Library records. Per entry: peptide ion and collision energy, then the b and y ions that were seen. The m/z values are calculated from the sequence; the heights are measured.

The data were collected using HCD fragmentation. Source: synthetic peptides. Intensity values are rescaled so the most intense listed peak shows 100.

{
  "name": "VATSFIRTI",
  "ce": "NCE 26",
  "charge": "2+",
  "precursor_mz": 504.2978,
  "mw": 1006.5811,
  "peaks": [[132.102, 2, "y1"], [171.113, 46, "b2"], [233.150, 2, "y2"], [272.160, 12, "b3"], [325.205, 4, "y5^2+"], [359.193, 2, "b4"], [368.721, 3, "y6^2+"], [388.227, 5, "b7^2+"], [389.251, 13, "y3"], [419.245, 12, "y7^2+"], [438.751, 2, "b8^2+"], [454.764, 1, "y8^2+"], [502.335, 30, "y4"], [506.261, 2, "b5"], [649.403, 46, "y5"], [736.435, 50, "y6"], [775.446, 3, "b7"], [837.483, 100, "y7"], [876.494, 1, "b8"], [908.520, 31, "y8"]]
}

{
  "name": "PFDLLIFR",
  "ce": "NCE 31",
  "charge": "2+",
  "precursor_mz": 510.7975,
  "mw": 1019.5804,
  "peaks": [[175.119, 7, "y1"], [245.128, 21, "b2"], [322.187, 7, "y2"], [360.155, 35, "b3"], [435.271, 20, "y3"], [473.239, 11, "b4"], [548.355, 30, "y4"], [586.324, 5, "b5"], [661.440, 31, "y5"], [699.408, 2, "b6"], [776.466, 100, "y6"], [846.476, 1, "b7"], [923.535, 71, "y7"]]
}

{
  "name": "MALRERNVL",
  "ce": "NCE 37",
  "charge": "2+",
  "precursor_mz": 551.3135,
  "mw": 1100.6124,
  "peaks": [[132.102, 71, "y1"], [203.085, 100, "b2"], [379.211, 73, "b6^2+"], [436.232, 68, "b7^2+"], [472.270, 56, "b4"], [485.766, 47, "b8^2+"], [501.314, 31, "y4"], [630.357, 46, "y5"]]
}

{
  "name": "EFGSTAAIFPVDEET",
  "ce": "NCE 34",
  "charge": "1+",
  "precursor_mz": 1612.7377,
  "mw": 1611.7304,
  "peaks": [[120.066, 3, "y1"], [249.108, 6, "y2"], [277.118, 20, "b2"], [334.140, 9, "b3"], [421.172, 5, "b4"], [493.178, 4, "y4"], [522.219, 5, "b5"], [592.246, 4, "y5"], [593.257, 18, "b6"], [664.294, 38, "b7"], [689.299, 100, "y6"], [777.378, 11, "b8"], [836.367, 57, "y7"], [924.446, 2, "b9"]]
}

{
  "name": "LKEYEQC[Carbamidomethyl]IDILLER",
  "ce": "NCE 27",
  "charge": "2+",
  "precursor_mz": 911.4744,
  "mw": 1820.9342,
  "peaks": [[175.119, 30, "y1"], [242.186, 85, "b2"], [304.162, 27, "y2"], [371.229, 80, "b3"], [417.246, 46, "y3"], [516.281, 2, "y8^2+"], [530.330, 59, "y4"], [534.292, 26, "b4"], [580.311, 2, "y9^2+"], [643.414, 78, "y5"], [663.335, 43, "b5"], [758.441, 67, "y6"], [790.885, 9, "y12^2+"], [791.393, 34, "b6"], [854.932, 100, "y13^2+"], [871.525, 45, "y7"], [951.424, 17, "b7"], [1031.555, 89, "y8"], [1064.508, 18, "b8"], [1159.614, 97, "y9"], [1179.535, 39, "b9"], [1288.657, 70, "y10"], [1292.619, 20, "b10"], [1405.703, 13, "b11"], [1451.720, 65, "y11"], [1518.787, 5, "b12"], [1580.762, 64, "y12"], [1647.830, 5, "b13"]]
}

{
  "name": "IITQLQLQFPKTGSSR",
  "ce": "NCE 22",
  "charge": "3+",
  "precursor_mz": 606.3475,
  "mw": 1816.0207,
  "peaks": [[175.119, 1, "y1"], [227.175, 34, "b2"], [318.177, 1, "y6^2+"], [328.223, 6, "b3"], [366.704, 3, "y7^2+"], [406.204, 1, "y4"], [440.238, 8, "y8^2+"], [456.282, 4, "b4"], [504.267, 4, "y9^2+"], [507.252, 1, "y5"], [560.809, 8, "y10^2+"], [569.366, 3, "b5"], [624.838, 22, "y11^2+"], [635.347, 1, "y6"], [681.380, 23, "y12^2+"], [697.424, 1, "b6"], [732.400, 1, "y7"], [745.410, 13, "y13^2+"], [795.934, 100, "y14^2+"], [810.508, 1, "b7"], [852.476, 5, "y15^2+"], [879.468, 1, "y8"], [938.567, 1, "b8"], [1007.527, 1, "y9"], [1085.635, 1, "b9"], [1120.611, 1, "y10"], [1248.670, 1, "y11"]]
}

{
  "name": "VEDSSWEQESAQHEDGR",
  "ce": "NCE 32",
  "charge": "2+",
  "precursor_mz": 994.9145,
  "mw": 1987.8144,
  "peaks": [[175.119, 7, "y1"], [229.118, 26, "b2"], [232.140, 99, "y2"], [344.145, 21, "b3"], [347.167, 36, "y3"], [431.177, 8, "b4"], [476.210, 46, "y4"], [518.209, 10, "b5"], [578.753, 3, "y10^2+"], [613.269, 87, "y5"], [643.274, 7, "y11^2+"], [704.289, 12, "b6"], [736.313, 27, "y12^2+"], [741.327, 44, "y6"], [779.829, 24, "y13^2+"], [812.365, 41, "y7"], [823.346, 46, "y14^2+"], [833.331, 15, "b7"], [880.859, 33, "y15^2+"], [899.397, 100, "y8"], [945.380, 20, "y16^2+"], [961.390, 7, "b8"], [1028.439, 64, "y9"], [1090.432, 9, "b9"], [1156.498, 67, "y10"], [1285.540, 61, "y11"], [1471.620, 21, "y12"], [1513.619, 3, "b13"], [1558.652, 3, "y13"], [1642.662, 3, "b14"]]
}

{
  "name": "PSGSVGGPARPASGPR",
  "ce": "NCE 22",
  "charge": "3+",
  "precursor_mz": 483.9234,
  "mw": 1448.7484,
  "peaks": [[185.092, 20, "b2"], [242.114, 3, "b3"], [329.146, 6, "b4"], [428.214, 7, "b5"], [433.728, 3, "b10^2+"], [454.757, 2, "y9^2+"], [511.778, 48, "y11^2+"], [561.312, 19, "y12^2+"], [584.315, 3, "y6"], [604.828, 14, "y13^2+"], [633.339, 81, "y14^2+"], [676.855, 100, "y15^2+"]]
}

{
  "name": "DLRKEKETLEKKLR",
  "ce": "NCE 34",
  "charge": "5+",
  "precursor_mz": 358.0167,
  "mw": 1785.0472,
  "peaks": [[144.605, 1, "y2^2+"], [175.119, 62, "y1"], [193.113, 1, "b3^2+"], [208.653, 7, "y3^2+"], [229.118, 2, "b2"], [262.845, 1, "y6^3+"], [272.700, 29, "y4^2+"], [288.203, 100, "y2"], [296.527, 1, "y7^3+"], [300.503, 3, "b7^3+"], [321.682, 3, "b5^2+"], [334.186, 1, "b8^3+"], [337.221, 14, "y5^2+"], [382.240, 4, "y9^3+"], [385.219, 3, "b3"], [385.730, 17, "b6^2+"], [393.763, 23, "y6^2+"], [416.298, 93, "y3"], [425.254, 4, "y10^3+"], [444.287, 17, "y7^2+"], [450.251, 5, "b7^2+"], [467.952, 1, "y11^3+"], [500.775, 9, "b8^2+"], [508.809, 5, "y8^2+"], [513.314, 3, "b4"], [544.393, 30, "y4"], [557.317, 3, "b9^2+"], [572.856, 3, "y9^2+"], [621.838, 1, "b10^2+"], [642.357, 4, "b5"], [673.436, 20, "y5"], [770.452, 2, "b6"], [786.520, 3, "y6"], [887.567, 1, "y7"], [899.495, 1, "b7"]]
}